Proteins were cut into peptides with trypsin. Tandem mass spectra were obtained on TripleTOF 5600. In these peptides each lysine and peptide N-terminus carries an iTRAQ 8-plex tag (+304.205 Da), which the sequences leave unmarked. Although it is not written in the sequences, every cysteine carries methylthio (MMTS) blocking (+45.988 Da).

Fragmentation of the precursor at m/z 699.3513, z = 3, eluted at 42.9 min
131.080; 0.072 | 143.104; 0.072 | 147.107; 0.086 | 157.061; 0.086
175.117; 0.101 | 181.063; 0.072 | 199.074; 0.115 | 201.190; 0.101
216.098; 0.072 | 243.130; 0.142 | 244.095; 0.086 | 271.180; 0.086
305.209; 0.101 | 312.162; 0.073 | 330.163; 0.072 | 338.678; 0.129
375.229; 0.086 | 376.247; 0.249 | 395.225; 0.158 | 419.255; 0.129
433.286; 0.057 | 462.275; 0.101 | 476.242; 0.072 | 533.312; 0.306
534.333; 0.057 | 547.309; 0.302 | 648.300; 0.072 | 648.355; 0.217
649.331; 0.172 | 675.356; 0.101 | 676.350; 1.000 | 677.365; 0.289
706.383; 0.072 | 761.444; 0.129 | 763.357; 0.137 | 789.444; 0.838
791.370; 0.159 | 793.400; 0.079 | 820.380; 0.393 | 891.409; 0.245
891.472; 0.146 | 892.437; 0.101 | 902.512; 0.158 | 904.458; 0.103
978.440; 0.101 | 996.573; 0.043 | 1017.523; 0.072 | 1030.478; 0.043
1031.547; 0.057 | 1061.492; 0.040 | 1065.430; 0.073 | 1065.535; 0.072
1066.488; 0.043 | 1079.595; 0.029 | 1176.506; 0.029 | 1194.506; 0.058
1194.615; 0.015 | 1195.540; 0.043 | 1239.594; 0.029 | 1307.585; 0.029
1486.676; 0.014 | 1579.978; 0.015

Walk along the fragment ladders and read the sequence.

Precursor m/z 699.3513, charge 3+, neutral mass 2095.032 Da.

y ions, from the C-terminus, starting at water plus a proton (19.018):
y1 175.117: +156.099 = R
y3 375.229: +200.112 = tentatively L/I + S, or T + V, order unknown
y4 462.275: +87.046 = S
y5 533.312: +71.037 = A
y7 763.357: +230.045 = a gap consistent with D + D
y8 820.380: +57.023 = G
y9 891.409: +71.029 = A
y10 978.440: +87.031 = S
y12 1194.506: +216.066 = tentatively D + T, or E + S, order unknown
y13 1307.585: +113.079 = L/I
MH+ exceeds the last y ion by 788.45, corresponding to a stretch of undetermined residues

b ions in order from the N-terminus, measured from a proton (1.007):
b1 376.247: +375.240 = A with the terminal +304.21
b3 547.309: +171.062 = tentatively G + N, order unknown
b4 676.350: +129.041 = E
b5 789.444: +113.094 = L/I
b6 902.512: +113.068 = L/I
b7 1031.547: +129.035 = E

Given the precursor mass, the b ion at 1031.547 and the y ion at 978.440 break bonds that are 87.06 apart: S

Result: A{171.062}ELLESSAG{230.045}AS{200.112}R, incomplete where a mass is shown. L is written for L/I.

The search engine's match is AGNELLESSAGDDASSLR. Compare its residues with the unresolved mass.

GN accounts for the 171.062 gap (calc. 171.064).
DD accounts for the 230.045 gap (calc. 230.054).
SL accounts for the 200.112 gap (calc. 200.116).
Whole peptide: calculated 2095.034 Da, measured 2095.032.

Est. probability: 99%
Labelled peaks: y1+ 175.117; internal-SAG 216.098; internal-EL 243.130; y2-NH3+ 271.180; tag ion 305.209; internal-LES 330.163; y3+ 375.229; b1+ 376.247; y4+ 462.275; y5+ 533.312; b3+ 547.309; a4+ 648.355; b4+ 676.350; a5+ 761.444; y7+ 763.357; b5+ 789.444; y8+ 820.380; y9+ 891.409; b6+ 902.512; y10+ 978.440; b7+ 1031.547; y12-H2O+ 1176.506; y12+ 1194.506; y13+ 1307.585